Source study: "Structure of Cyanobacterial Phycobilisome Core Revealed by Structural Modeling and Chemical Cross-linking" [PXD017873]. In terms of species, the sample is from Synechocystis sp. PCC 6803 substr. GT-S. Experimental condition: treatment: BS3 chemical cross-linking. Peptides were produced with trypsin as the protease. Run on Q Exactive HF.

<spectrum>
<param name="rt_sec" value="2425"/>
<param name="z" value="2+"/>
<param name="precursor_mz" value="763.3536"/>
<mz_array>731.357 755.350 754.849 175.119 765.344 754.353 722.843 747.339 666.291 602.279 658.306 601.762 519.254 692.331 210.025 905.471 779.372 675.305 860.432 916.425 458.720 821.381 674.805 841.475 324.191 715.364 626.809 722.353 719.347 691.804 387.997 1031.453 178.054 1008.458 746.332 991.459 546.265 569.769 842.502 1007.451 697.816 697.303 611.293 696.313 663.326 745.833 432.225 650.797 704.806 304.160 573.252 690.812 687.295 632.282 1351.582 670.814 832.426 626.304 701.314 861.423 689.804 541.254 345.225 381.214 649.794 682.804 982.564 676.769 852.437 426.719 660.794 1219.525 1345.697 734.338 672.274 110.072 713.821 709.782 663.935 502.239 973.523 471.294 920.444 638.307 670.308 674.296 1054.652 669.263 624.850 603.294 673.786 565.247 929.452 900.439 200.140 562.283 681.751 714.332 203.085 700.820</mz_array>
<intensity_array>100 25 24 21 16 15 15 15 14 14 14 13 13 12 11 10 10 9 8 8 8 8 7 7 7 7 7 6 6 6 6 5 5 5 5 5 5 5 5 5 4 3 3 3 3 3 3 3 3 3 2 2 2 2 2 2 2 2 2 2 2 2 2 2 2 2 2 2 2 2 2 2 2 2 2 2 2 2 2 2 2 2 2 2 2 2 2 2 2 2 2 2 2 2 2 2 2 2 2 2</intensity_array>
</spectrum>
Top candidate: [Gln->pyro-Glu]-QVLGNDHLM[Oxidation]SQER
P(correct): 99%
Precursor mass error: -4.2 ppm; Cleavages seen: 11 of 12; Source protein: Phycobilisome 32.1 kDa linker polypeptide, phycocyanin-associated, rod 2 (cpcC2, P73204); Species: Synechocystis sp.; Neutral mass: 1524.693 Da
Annotation:
* 175.119 = y1
* 304.160 = y2
* 432.225 = y3
* 519.254 = y4
* 666.291 = y5
* 779.372 = y6
* 916.425 = y7
* 458.720 = y7^2
* 1031.453 = y8
* 573.252 = y9^2
* 601.762 = y10^2
* 658.306 = y11^2
* 324.191 = b3
* 381.214 = b4
* 747.339 = b7
* 860.432 = b8
* 1007.451 = b9
* 1351.582 = b12
* 852.437 = y7-CH4SO
* 426.719 = y7-CH4SO^2
* 541.254 = y9-CH4SO^2
* 569.769 = y10-CH4SO^2
* 626.304 = y11-CH4SO^2
* 649.794 = y11-NH3^2
* 719.347 = a7
* 832.426 = a8
* 731.357 = precursor-CH4SO^2
* 754.353 = precursor-H2O^2
* 754.849 = precursor-NH3^2
* 110.072 = imm(H)
* 755.350 = precursor-NH3^2 iso1
* 1008.458 = b9 iso1